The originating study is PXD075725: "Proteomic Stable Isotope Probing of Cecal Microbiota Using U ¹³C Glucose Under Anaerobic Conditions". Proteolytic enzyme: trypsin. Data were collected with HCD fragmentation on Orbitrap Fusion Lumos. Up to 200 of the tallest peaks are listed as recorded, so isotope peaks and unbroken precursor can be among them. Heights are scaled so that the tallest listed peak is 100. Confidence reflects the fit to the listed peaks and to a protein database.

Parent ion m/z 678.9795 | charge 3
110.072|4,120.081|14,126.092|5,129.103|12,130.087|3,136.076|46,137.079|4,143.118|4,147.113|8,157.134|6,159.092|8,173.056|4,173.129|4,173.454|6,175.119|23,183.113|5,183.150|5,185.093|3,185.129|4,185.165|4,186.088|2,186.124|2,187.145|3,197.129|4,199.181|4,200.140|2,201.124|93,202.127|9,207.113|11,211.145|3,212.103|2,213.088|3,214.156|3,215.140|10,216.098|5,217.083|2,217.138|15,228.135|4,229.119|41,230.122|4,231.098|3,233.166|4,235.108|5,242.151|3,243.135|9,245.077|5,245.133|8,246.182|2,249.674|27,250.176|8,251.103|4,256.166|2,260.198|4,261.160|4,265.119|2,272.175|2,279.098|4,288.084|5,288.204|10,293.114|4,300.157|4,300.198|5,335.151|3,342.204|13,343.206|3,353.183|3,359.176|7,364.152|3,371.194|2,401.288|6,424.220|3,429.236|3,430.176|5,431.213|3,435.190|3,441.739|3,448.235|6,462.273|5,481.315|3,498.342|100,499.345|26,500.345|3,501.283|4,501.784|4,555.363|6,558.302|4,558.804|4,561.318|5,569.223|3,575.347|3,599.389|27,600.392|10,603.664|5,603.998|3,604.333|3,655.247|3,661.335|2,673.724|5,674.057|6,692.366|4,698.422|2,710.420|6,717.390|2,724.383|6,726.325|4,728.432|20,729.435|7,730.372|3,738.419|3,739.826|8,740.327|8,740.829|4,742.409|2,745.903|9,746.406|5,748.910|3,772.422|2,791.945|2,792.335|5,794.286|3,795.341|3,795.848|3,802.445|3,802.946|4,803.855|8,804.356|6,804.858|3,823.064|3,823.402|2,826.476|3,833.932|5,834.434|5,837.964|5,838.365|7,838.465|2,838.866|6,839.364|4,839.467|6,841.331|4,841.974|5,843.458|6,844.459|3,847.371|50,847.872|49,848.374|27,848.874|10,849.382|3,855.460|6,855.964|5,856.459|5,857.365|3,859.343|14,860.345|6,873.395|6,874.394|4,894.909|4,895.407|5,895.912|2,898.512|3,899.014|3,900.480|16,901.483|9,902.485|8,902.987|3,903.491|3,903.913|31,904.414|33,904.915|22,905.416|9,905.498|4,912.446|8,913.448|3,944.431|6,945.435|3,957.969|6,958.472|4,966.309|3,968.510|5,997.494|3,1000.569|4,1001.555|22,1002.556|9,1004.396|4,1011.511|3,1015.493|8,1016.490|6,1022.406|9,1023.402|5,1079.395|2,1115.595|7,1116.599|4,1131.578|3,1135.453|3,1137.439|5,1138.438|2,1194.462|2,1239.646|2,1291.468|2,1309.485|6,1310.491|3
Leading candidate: DLLSQYDYDGDETPIIR with a sodium ion in place of a proton (+21.982 Da) (unlocalised) (90%)
What each peak is:
175.119  y1
288.204  y2
401.288  y3
498.342  y4
249.674  y4++
599.389  y5
300.198  y5++
728.432  y6
843.458  y7
900.480  y8
739.826  y12++
803.855  y13++
847.371  y14++
903.913  y15++
229.119  b2
342.204  b3
429.236  b4
857.365  b7
1135.453  b9
481.315  y4-NH3
710.420  y6-H2O
441.739  y8-H2O++
997.494  y9-H2O
795.341  y13-NH3++
838.365  y14-H2O++
894.909  y15-H2O++
895.407  y15-NH3++
201.124  a2
173.056  DG internal
183.150  PI-CO internal
211.145  PI internal
213.088  ET-H2O internal
216.098  SQ internal
217.083  DE-CO internal
231.098  ET internal
245.077  DE internal
251.103  YD-CO internal
279.098  YD internal
288.084  DGD internal
136.076  imm Y
137.079  imm Y isotope
202.127  a2 isotope
230.122  b2 isotope
250.176  y4++ isotope
343.206  b3 isotope
499.345  y4 isotope
500.345  y4 2nd isotope
600.392  y5 isotope
729.435  y6 isotope
740.327  y12++ isotope
740.829  y12++ 2nd isotope
795.848  y13-NH3++ isotope
804.356  y13++ isotope
804.858  y13++ 2nd isotope
838.866  y14-H2O++ isotope
839.364  y14-H2O++ 2nd isotope
844.459  y7 isotope
847.872  y14++ isotope
848.374  y14++ 2nd isotope
848.874  y14++ 3rd isotope
895.912  y15-NH3++ isotope
901.483  y8 isotope
902.485  y8 2nd isotope
903.491  y8 3rd isotope
904.414  y15++ isotope
904.915  y15++ 2nd isotope
905.416  y15++ 3rd isotope